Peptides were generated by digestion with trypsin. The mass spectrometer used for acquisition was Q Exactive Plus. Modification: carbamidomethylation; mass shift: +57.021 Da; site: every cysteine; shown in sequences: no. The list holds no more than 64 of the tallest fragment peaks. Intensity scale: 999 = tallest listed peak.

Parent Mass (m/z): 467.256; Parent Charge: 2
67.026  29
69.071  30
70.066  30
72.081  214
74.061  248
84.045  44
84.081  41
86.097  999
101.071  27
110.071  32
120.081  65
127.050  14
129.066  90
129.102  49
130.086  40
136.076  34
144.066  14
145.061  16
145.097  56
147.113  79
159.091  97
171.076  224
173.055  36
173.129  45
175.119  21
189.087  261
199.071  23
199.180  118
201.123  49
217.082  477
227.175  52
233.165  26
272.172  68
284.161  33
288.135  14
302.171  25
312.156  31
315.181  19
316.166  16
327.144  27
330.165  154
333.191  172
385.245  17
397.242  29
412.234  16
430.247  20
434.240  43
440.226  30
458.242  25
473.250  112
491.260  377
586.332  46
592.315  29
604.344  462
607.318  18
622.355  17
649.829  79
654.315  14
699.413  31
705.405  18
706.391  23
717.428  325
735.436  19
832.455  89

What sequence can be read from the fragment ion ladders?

Precursor: m/z 467.256; charge: 2+; neutral mass: 932.497 Da.

The y series is read from the C-terminus and starts from water plus a proton (19.018):
y1 147.113: +128.095 = K
y2 333.191: +186.078 = W
y3 434.240: +101.049 = T
y4 491.260: +57.020 = G
y5 604.344: +113.084 = L/I
y6 717.428: +113.084 = L/I
y7 832.455: +115.027 = D
Step from the final y ion to the whole peptide (MH+): 101.05 = T

The b series goes from the N-terminus, and its starting value is a proton (1.007):
b2 217.082: +216.075 = possibly D + T, or E + S (order not shown)
b3 330.165: +113.083 = L/I

The matched sequence, TDIIGTWK, has a theoretical mass of 932.497 Da. The ladders do not distinguish L from I.

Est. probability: 0.99
Peak labels:
74.061 → a1
84.081 → immonium K-NH3
86.097 → immonium L/I
129.102 → y1-H2O
130.086 → y1-NH3
147.113 → y1
159.091 → immonium W
189.087 → a2
199.071 → b2-H2O
199.180 → int. II-CO
217.082 → b2
227.175 → int. II
288.135 → int. TW
302.171 → a3
312.156 → b3-H2O
315.181 → y2-H2O
316.166 → y2-NH3
330.165 → b3
333.191 → y2
385.245 → int. IIGT
434.240 → y3
458.242 → int. IGTW
473.250 → y4-H2O
491.260 → y4
586.332 → y5-H2O
604.344 → y5
699.413 → y6-H2O
717.428 → y6
832.455 → y7